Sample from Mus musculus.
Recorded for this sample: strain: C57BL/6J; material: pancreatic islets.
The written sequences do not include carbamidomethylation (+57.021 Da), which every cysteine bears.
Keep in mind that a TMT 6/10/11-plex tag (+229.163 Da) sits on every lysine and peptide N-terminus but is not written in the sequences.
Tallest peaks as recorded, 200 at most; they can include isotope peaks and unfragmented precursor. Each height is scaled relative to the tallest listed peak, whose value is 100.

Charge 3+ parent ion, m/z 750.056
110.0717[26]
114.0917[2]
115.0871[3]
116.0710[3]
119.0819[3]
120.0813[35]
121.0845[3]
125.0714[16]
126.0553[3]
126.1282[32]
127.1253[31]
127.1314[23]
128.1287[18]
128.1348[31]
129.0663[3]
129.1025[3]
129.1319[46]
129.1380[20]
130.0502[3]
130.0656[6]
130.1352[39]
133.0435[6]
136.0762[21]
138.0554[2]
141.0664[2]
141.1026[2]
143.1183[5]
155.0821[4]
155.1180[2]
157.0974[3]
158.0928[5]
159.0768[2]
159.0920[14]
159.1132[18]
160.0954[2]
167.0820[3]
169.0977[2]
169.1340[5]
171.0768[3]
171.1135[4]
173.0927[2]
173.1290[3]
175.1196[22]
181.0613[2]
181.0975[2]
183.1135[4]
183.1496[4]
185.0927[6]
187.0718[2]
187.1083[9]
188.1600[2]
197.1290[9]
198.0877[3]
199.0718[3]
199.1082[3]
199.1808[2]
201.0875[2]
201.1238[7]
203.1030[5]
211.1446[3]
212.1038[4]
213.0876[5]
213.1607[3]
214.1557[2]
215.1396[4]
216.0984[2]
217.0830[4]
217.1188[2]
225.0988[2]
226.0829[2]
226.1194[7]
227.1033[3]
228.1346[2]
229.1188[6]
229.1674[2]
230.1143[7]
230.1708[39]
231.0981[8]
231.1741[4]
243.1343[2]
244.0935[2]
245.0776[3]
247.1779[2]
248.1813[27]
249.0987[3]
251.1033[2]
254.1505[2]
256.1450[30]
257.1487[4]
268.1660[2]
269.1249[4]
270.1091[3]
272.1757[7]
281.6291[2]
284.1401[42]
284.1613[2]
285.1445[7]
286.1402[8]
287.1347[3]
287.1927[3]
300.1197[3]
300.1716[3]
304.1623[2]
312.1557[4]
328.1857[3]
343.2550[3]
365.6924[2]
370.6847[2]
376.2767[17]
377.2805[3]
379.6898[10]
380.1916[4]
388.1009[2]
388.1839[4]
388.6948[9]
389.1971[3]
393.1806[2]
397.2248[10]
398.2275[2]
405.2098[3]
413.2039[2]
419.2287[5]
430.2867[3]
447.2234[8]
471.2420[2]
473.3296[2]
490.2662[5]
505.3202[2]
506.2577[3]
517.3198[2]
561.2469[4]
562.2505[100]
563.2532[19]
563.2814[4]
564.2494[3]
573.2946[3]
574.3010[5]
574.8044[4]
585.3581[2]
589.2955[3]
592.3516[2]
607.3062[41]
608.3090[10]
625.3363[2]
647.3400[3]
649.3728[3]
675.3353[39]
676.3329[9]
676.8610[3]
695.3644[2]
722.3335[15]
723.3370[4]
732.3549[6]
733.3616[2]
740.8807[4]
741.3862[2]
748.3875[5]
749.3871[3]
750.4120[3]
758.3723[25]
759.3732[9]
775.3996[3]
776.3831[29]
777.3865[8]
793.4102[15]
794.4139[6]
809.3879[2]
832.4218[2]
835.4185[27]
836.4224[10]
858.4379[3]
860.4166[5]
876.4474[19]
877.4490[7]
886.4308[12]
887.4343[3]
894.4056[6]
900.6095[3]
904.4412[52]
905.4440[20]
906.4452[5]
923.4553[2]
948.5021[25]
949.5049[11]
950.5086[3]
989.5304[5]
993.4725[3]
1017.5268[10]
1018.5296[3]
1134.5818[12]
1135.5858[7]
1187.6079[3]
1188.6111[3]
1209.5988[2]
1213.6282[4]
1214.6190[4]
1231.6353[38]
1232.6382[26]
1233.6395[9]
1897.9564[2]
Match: GCN[+0.9840]LTQIPWILN[+0.9840]TTTER
Match confidence: very high, 99%
Could also be: none
Monoisotopic mass: 2247.1408 Da; Intensity explained: 70%; Organism: Mus musculus
Fragment annotation:
y1 175.1196
y2 304.1623
y3 405.2098
y4 506.2577
y5 607.3062
y6 722.3335
y7 835.4185
y8 948.5021
y9 1134.5818
y10 1231.6353
b1 287.1927
b2 447.2234
b3 562.2505
b4 675.3353
b5 776.3831
b6 904.4412
b7 1017.5268
y1-NH3 158.0928
y2-NH3 287.1347
y3-NH3 388.1839
y5-H2O 589.2955
y10-H2O 1213.6282
y10-NH3 1214.6190
b5-H2O 758.3723
b6-H2O 886.4308
a2 419.2287
a4 647.3400
a5 748.3875
a6 876.4474
a7 989.5304
int(IP-CO) 183.1496
int(TT-H2O) 185.0927
int(LT-H2O) 197.1290
int(N[+0.9840]T-H2O) 199.0718
int(N[+0.9840]L-CO) 201.1238
int(TT) 203.1030
int(IP) 211.1446
int(TQ-H2O) 212.1038
int(TE-H2O) 213.0876
int(LT) 215.1396
int(N[+0.9840]T) 217.0830
int(N[+0.9840]L) 229.1188
int(TQ) 230.1143
int(TE) 231.0981
int(PW-CO) 256.1450
int(WI-CO) 272.1757
int(PW) 284.1401
int(WI) 300.1716
int(IPW) 397.2248
int(PWILN[+0.9840]) 625.3363
Imm-C(cam) 133.0435
Imm-W 159.0920
cleaved tag 230.1708
reporter ion 126.1282
reporter ion 127.1253
reporter ion 127.1314
reporter ion 128.1287
reporter ion 128.1348
reporter ion 129.1319
reporter ion 129.1380
reporter ion 130.1352
Imm-W 13C 160.0954
cleaved tag 13C 231.1741
int(PW-CO) 13C 257.1487
int(PW) 13C 285.1445
int(IPW) 13C 398.2275
b3 13C 563.2532
b3 13C2 564.2494
y5 13C 608.3090
b4 13C 676.3329
y6 13C 723.3370
a5 13C 749.3871
b5-H2O 13C 759.3732
b5 13C 777.3865
y7 13C 836.4224
a6 13C 877.4490
b6-H2O 13C 887.4343
b6 13C 905.4440
b6 13C2 906.4452
y8 13C 949.5049
y8 13C2 950.5086
b7 13C 1018.5296
y9 13C 1135.5858
y10 13C 1232.6382
y10 13C2 1233.6395